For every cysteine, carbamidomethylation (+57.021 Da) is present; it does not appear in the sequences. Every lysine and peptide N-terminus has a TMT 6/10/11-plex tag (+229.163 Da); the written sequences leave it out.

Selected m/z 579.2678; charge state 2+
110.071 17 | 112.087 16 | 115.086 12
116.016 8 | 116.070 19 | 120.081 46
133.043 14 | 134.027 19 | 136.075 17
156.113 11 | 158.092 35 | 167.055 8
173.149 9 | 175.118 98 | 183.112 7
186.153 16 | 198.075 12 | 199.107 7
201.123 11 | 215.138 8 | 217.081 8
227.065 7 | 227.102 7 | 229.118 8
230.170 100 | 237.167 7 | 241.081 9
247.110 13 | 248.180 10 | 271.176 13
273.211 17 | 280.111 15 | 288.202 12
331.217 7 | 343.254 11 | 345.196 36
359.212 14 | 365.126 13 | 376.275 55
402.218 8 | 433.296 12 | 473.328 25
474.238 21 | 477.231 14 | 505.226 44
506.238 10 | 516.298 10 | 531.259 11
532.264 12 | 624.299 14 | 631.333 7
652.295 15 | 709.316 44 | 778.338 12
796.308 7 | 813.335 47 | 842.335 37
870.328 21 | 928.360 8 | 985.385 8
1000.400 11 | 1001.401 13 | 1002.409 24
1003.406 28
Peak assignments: nothing assigned
Putative peptide: no reliable match

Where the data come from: Sample species: Homo sapiens. The proteins had been digested by trypsin. Source instrument: Q Exactive.